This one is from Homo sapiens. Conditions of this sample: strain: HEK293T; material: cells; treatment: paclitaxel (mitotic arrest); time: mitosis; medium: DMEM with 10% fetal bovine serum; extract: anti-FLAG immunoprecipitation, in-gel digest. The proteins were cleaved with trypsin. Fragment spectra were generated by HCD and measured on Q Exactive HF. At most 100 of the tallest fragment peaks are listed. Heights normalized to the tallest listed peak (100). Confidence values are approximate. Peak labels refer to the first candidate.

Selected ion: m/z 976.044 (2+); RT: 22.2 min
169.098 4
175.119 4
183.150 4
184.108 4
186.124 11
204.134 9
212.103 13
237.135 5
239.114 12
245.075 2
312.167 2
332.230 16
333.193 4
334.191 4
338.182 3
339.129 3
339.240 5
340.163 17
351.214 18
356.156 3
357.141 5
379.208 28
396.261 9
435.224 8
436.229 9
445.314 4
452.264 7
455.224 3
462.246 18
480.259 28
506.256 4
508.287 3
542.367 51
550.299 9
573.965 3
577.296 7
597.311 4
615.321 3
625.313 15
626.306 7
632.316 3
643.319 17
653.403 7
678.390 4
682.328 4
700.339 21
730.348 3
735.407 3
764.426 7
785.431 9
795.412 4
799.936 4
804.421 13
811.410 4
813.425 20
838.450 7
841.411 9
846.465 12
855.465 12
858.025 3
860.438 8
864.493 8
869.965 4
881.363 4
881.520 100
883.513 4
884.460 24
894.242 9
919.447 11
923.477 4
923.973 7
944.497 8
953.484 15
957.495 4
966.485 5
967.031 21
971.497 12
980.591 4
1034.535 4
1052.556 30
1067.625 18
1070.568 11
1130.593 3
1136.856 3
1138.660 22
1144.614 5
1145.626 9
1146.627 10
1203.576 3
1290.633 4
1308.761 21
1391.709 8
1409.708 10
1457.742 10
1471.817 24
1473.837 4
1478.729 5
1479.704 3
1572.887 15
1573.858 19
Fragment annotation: {"int PN-CO": 184.108, "y1-H2O": 186.124, "y1": 204.134, "int PN": 212.103, "int VH": 237.135, "int HT": 239.114, "y2": 332.230, "int VHT": 338.182, "int PLK": 339.240, "int PNQ": 340.163, "a4": 351.214, "b4": 379.208, "int TYGI": 435.224, "y3": 445.314, "a5": 452.264, "b5-H2O": 462.246, "b5": 480.259, "y4": 542.367, "int PNQPL": 550.299, "a6": 615.321, "b6-H2O": 625.313, "b6": 643.319, "y5-NH3": 653.403, "int PNQPLK": 678.390, "b7-H2O": 682.328, "b7": 700.339, "a8": 785.431, "b8-H2O": 795.412, "b8": 813.425, "y15-H2O^2": 846.465, "y15^2": 855.465, "y7-NH3": 864.493, "y7": 881.520, "b9": 884.460, "b10-H2O": 953.484, "parent-H2O^2": 967.031, "b10": 971.497, "y8": 980.591, "b11-H2O": 1052.556, "y9": 1067.625, "b11": 1070.568, "y10": 1138.660, "y12": 1308.761, "b14-H2O": 1391.709, "b14": 1409.708, "y13": 1471.817, "y14": 1572.887}
Potential peptides:
* AAVHTYGIASVPNQPLKK[Carbamidomethyl] - moderate, 70%
* AAVHTYGIASVPNQPLK[Carbamidomethyl]K - very weak, 5%
* anything else - very weak, 25%
Positional isomers that this scan does not fully resolve.
Observed mass: 1950.073 Da